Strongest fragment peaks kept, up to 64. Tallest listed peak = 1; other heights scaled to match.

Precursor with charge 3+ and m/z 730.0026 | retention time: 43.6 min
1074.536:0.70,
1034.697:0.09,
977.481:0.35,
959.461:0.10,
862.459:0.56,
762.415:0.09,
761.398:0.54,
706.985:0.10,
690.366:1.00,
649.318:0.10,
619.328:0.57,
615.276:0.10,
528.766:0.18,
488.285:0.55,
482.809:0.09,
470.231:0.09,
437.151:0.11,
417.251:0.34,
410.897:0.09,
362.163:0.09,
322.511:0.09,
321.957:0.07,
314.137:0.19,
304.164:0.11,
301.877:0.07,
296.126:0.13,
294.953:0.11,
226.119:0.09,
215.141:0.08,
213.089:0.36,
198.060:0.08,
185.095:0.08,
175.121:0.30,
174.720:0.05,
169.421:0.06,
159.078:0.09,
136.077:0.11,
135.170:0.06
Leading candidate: ASMM[+15.9949]YLENGTPDTAAMALER, 60%; else ASM[+15.9949]MYLENGTPDTAAMALER, 40%
Same sequence; the site is what is uncertain.
Protein: Gamma-soluble NSF attachment protein (NAPG, Q99747) | Residues: 101-120
Fragment matches (top candidate): 175.121 = y1, 304.164 = y2, 417.251 = y3, 488.285 = y4, 619.328 = y5, 690.366 = y6, 761.398 = y7, 862.459 = y8, 977.481 = y9, 1074.536 = y10, 159.078 = b2, 437.151 = b4, 959.461 = y9-H2O, 528.766 = y10-H2O²⁺, 185.095 = internal PD-CO, 213.089 = internal PD, 296.126 = internal TPD-H2O, 314.137 = internal TPD, 136.077 = imm(Y)

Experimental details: Sample from Homo sapiens. The digesting enzyme was trypsin. Frag. method: HCD.